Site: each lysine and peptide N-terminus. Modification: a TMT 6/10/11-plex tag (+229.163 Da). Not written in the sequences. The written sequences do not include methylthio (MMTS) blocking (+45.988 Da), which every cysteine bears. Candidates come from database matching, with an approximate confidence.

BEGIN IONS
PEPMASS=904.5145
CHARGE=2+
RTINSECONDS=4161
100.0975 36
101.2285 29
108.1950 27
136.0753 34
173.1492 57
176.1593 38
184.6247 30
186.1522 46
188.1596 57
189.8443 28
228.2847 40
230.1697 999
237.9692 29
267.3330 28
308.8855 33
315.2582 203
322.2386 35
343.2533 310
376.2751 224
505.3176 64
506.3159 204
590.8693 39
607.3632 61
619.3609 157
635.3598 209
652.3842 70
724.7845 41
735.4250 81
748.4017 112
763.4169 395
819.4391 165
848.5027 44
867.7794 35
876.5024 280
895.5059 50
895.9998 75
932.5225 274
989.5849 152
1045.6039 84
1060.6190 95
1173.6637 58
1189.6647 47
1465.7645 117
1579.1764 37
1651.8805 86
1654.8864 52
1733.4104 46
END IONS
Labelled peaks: 136.0753 -> Imm-Y; 230.1697 -> tag ion; 315.2582 -> a1; 343.2533 -> b1; 376.2751 -> y1; 505.3176 -> y2; 506.3159 -> b2; 607.3632 -> a3; 619.3609 -> y3; 635.3598 -> b3; 735.4250 -> a4; 748.4017 -> y4; 763.4169 -> b4; 819.4391 -> y5; 848.5027 -> a5; 876.5024 -> b5; 895.5059 -> prec-H2O²⁺; 895.9998 -> prec-NH3²⁺; 932.5225 -> y6; 989.5849 -> b6; 1045.6039 -> y7; 1060.6190 -> b7; 1173.6637 -> y8; 1189.6647 -> b8; 1465.7645 -> y10
Suggested sequence: LYEQILAENEK (prob. 99%)
Mods: only the fixed ones
Calculated mass: 1807.0133 Da
Error: +0.6 ppm
Backbone bonds with an ion: 10 of 10
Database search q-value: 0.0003
Protein: Protein phosphatase 1 regulatory subunit (PPP1R12A, A0A5F9DW27)
Organism: Oryctolagus cuniculus

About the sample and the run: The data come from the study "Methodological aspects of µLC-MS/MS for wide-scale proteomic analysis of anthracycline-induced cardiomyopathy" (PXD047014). The sample originates from Oryctolagus cuniculus. Sample conditions: strain: New Zealand White; material: left ventricular myocardium; tmt channels: daunorubicin-treated and saline control, 3 animals each. Digestion protease: trypsin. The measurements used Q Exactive as the mass spectrometer and HCD for fragmentation.